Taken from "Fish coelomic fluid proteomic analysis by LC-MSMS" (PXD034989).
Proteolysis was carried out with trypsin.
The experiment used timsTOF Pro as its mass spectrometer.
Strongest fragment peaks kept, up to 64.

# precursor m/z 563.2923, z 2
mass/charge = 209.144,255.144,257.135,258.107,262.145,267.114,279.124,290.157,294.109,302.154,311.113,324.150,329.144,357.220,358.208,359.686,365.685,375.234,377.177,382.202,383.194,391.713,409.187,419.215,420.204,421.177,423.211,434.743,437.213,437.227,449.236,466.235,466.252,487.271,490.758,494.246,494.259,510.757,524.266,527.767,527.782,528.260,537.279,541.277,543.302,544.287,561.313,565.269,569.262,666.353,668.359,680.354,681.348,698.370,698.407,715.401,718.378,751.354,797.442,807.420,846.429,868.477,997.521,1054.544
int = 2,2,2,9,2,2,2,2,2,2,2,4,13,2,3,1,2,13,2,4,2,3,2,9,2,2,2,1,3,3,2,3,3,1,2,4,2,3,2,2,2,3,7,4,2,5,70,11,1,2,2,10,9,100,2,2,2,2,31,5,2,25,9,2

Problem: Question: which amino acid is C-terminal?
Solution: Residue: arginine (R).

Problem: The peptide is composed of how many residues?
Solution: 10 residues.

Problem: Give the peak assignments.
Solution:
b3	258.107
b4	329.144
y3-H2O	357.220
y3-NH3	358.208
y3	375.234
int. VHW	423.211
y7^2	434.743
int. EAVH	437.213
int. HWL	437.227
y8-NH3^2	490.758
int. AVHW	494.246
y9^2	527.782
a6	537.279
y4-H2O	543.302
y4-NH3	544.287
y4	561.313
b6	565.269
y5-H2O	680.354
y5-NH3	681.348
y5	698.370
b7	751.354
y6	797.442
b8-H2O	846.429
y7	868.477
y8	997.521
y9	1054.544

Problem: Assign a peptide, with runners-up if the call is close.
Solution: AGEAVHWLSR
Probability correct: 0.99

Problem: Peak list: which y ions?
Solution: y3, y4, y5, y6, y7, y8 and y9.